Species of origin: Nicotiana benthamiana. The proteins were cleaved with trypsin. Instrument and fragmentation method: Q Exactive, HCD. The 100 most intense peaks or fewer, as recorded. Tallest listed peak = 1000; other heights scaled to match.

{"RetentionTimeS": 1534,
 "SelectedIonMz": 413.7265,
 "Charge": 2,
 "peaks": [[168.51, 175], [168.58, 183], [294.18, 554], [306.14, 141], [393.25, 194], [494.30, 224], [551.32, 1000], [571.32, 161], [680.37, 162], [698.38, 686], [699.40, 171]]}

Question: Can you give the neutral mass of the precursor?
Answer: Neutral mass: 825.438 Da; formula: (m/z − 1.00728) × 2.

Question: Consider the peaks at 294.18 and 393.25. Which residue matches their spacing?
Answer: gap=99.07; residue=valine (V); residue mass=99.07

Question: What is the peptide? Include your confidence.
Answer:
1) GAFGTVFK (0.99)

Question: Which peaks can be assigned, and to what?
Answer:
| m/z | ion |
|---|---|
| 294.18 | y2 |
| 306.14 | internal FGT |
| 393.25 | y3 |
| 494.30 | y4 |
| 551.32 | y5 |
| 698.38 | y6 |

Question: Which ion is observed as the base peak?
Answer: At m/z 551.32: y5, corresponding to the last 5 residues (GTVFK), charge 1+.

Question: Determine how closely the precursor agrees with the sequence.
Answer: Theory gives m/z 413.7265; the error is then -0.1 ppm.